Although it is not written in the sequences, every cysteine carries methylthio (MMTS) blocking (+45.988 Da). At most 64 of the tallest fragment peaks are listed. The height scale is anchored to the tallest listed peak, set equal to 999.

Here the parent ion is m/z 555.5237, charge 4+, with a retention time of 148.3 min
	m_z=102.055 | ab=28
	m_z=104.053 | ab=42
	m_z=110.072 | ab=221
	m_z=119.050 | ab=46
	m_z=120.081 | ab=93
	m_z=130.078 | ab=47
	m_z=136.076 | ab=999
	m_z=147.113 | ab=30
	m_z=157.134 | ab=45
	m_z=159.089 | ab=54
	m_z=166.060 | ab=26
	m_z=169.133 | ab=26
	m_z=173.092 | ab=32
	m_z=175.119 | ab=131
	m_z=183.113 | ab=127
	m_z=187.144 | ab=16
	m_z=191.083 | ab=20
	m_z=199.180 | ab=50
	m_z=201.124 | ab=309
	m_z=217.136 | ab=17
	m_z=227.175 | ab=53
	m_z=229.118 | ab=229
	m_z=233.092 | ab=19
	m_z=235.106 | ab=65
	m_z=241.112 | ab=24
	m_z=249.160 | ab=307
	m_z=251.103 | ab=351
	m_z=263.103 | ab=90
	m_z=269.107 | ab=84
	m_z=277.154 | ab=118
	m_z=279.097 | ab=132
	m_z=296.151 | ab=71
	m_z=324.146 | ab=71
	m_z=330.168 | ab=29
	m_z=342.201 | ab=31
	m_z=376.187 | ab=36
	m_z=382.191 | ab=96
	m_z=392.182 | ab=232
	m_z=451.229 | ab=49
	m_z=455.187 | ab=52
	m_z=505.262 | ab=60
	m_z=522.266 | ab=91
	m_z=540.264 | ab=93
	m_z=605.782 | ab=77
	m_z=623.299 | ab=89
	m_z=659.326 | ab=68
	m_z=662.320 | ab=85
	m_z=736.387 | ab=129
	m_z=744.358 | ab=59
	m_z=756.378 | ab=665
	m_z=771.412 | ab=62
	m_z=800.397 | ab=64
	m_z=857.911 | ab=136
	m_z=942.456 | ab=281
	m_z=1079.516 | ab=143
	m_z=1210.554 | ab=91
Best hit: LDYLDLYLMHWPHAFER (confidence 0.99)
Mods: none
Mass error: -0.6 ppm
Share of listed intensity explained: 84%
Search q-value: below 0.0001
Protein: Aldo-keto reductase family 1 member A1 (AKR1A1, Q5ZK84)
Location: 106-122
Organism: Gallus gallus
Observed mass: 2218.066 Da
Fragment matches: 102.055 Imm-E | 104.053 Imm-M | 110.072 Imm-H | 120.081 Imm-F | 136.076 Imm-Y | 159.089 Imm-W | 175.119 y1 | 201.124 a2 | 229.118 b2 | 241.112 int MH-CO | 249.160 int YL-CO | 251.103 int DY-CO | 269.107 int MH | 277.154 int YL | 279.097 int DY | 296.151 int HW-CO | 324.146 int HW | 330.168 y5 2+ | 342.201 int LDL | 382.191 int LMH | 392.182 b3 | 451.229 y3 | 455.187 int MHW | 505.262 b4 | 522.266 y4 | 540.264 y8 2+ | 605.782 y9 2+ | 659.326 y5 | 662.320 y10 2+ | 756.378 y6 | 800.397 y12 2+ | 857.911 y13 2+ | 942.456 y7 | 1079.516 y8 | 1210.554 y9

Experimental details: The sample was prepared from Gallus gallus. Experimental condition: strain: specific-pathogen-free White Leghorn; material: spleen; time: 4 days post-infection. Digestion of the proteins employed trypsin. The peptides were measured on Q Exactive.